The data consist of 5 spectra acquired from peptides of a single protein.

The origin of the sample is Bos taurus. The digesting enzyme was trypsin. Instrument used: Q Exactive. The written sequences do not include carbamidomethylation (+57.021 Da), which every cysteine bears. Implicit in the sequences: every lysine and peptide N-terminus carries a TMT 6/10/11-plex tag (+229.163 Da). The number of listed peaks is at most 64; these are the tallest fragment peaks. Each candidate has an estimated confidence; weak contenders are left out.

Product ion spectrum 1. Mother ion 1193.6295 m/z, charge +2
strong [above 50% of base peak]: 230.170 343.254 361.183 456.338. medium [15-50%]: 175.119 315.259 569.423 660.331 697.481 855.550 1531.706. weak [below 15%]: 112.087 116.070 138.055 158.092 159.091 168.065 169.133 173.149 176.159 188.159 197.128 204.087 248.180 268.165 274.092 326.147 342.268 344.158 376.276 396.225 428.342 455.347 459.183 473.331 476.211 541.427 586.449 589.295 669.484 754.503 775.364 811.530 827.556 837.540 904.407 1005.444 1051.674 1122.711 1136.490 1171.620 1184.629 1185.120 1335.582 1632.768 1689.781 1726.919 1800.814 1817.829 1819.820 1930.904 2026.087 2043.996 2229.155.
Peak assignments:
- 175.119: y1 +R
- 361.183: y3 +GE
- 476.211: y4 +D
- 589.295: y5 +I
- 660.331: y6 +A
- 775.364: y7 +D
- 904.407: y8 +E
- 1005.444: y9 +T
- 1136.490: y10 +M
- 1335.582: y12 +AQ
- 1531.706: y14 +PV
- 1632.768: y15 +T
- 1689.781: y16 +G
- 1817.829: y17 +Q
- 1930.904: y18 +L
- 2043.996: y19 +L
- 343.254: b1 +I
- 456.338: b2 +L
- 569.423: b3 +L
- 697.481: b4 +Q
- 754.503: b5 +G
- 855.550: b6 +T
- 1051.674: b8 +PV
- 1122.711: b9 +A
- 1726.919: b14
- 2026.087: b17 +AID
- 158.092: y1-NH3
- 344.158: y3-NH3
- 459.183: y4-NH3
- 1800.814: y17-NH3
- 837.540: b6-H2O
- 315.259: a1
- 428.342: a2
- 541.427: a3
- 669.484: a4
- 827.556: a6
- 1184.629: prec-H2O++
- 1185.120: prec-NH3++
- 169.133: internal PV-CO
- 197.128: internal PV
- 268.165: internal PVA
- 396.225: internal PVAQ
- 112.087: R-NH3 immonium
- 230.170: intact tag
Candidate: ILLQGTPVAQMTEDAIDGER
Certainty: 99%

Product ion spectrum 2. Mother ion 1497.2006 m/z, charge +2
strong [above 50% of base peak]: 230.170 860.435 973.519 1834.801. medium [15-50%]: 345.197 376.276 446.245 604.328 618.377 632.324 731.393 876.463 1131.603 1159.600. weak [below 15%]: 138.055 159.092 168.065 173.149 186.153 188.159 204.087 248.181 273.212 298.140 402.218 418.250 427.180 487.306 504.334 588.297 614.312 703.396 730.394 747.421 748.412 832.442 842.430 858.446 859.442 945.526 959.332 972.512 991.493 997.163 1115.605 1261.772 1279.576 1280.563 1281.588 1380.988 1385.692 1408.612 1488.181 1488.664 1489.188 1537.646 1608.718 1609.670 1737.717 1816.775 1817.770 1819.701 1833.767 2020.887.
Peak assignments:
- 376.276: y1 +K
- 504.334: y2 +Q
- 618.377: y3 +N
- 747.421: y4 +E
- 876.463: y5 +E
- 991.493: y6 +D
- 1279.576: y8 +CQ
- 1408.612: y9 +E
- 1834.801: y13
- 2020.887: y14 +W
- 345.197: b1 +D
- 446.245: b2 +T
- 632.324: b3 +W
- 731.393: b4 +V
- 860.435: b5 +E
- 973.519: b6 +L
- 1159.600: b7 +W
- 1385.692: b9 +PE
- 487.306: y2-NH3
- 730.394: y4-NH3
- 858.446: y5-H2O
- 859.442: y5-NH3
- 1816.775: y13-H2O
- 1817.770: y13-NH3
- 614.312: b3-H2O
- 842.430: b5-H2O
- 418.250: a2
- 604.328: a3
- 703.396: a4
- 832.442: a5
- 945.526: a6
- 1131.603: a7
- 1488.181: prec-H2O++
- 298.140: internal PEA
- 427.180: internal PEAE
- 159.092: W immonium
- 230.170: intact tag
Candidate: DTWVELWPEAEECQDEENQK
Certainty: 99%

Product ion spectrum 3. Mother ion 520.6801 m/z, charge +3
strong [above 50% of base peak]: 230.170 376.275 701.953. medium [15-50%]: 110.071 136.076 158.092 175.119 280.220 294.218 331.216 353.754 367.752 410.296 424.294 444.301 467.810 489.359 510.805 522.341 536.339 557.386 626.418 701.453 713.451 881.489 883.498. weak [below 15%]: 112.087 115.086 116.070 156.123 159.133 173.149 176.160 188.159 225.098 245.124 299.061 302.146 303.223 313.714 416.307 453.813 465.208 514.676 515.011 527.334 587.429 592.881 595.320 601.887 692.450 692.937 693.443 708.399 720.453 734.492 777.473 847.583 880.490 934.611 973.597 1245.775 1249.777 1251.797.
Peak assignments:
- 376.275: y1 +K
- 489.359: y2 +I
- 626.418: y3 +H
- 313.714: y3++
- 713.451: y4 +S
- 973.597: y6 +FI
- 587.429: b1 +K
- 294.218: b1++
- 734.492: b2 +F
- 367.752: b2++
- 847.583: b3 +I
- 424.294: b3++
- 934.611: b4 +S
- 467.810: b4++
- 536.339: b5++ +H
- 592.881: b6++ +I
- 527.334: b5-H2O++
- 514.676: prec-H2O+++
- 110.071: H immonium
- 230.170: intact tag
- 515.011: prec-H2O+++ isotope
Candidate: KFISHIK
Certainty: 99%

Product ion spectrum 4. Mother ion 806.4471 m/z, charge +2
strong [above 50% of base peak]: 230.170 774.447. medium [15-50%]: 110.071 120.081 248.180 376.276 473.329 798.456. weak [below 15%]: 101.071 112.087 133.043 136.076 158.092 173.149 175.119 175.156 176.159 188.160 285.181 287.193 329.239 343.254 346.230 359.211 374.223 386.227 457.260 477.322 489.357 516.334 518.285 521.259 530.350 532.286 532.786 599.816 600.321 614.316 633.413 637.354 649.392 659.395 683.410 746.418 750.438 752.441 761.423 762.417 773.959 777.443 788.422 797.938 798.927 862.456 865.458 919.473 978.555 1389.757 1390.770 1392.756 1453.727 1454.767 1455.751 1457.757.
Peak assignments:
- 376.276: y1 +K
- 477.322: y2 +T
- 637.354: y3 +C
- 750.438: y4 +I
- 865.458: y5 +D
- 978.555: y6 +L
- 287.193: b1 +G
- 374.223: b2 +S
- 521.259: b3 +M(ox)
- 862.456: b6 +ILD
- 457.260: b3-CH4SO
- 798.456: b6-CH4SO
- 346.230: a2
- 774.447: prec-CH4SO++
- 797.938: prec-NH3++
- 133.043: C(cam) immonium
- 230.170: intact tag
Candidate: GSM(ox)ILDICTK
Certainty: 99%

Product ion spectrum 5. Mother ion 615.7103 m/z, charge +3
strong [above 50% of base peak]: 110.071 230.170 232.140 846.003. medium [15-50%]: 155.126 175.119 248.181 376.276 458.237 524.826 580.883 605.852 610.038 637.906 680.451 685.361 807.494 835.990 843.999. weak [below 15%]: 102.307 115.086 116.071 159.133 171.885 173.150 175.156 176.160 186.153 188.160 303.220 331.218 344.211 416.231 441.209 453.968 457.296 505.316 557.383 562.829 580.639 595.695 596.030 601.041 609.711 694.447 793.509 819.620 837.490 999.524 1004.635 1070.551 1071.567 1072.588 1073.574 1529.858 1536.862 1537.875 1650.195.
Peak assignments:
- 175.119: y1 +R
- 232.140: y2 +G
- 458.237: y4 +PE
- 685.361: y6 +NI
- 331.218: b1 +T
- 580.883: b4++ +KKD
- 637.906: b5++ +N
- 694.447: b6++ +I
- 807.494: b8++ +PE
- 441.209: y4-NH3
- 303.220: a1
- 609.711: prec-H2O+++
- 610.038: prec-NH3+++
- 230.170: intact tag
Candidate: TKKDNIPEGR
Certainty: 99%

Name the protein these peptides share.
Complement C3 (C3, Q2UVX4).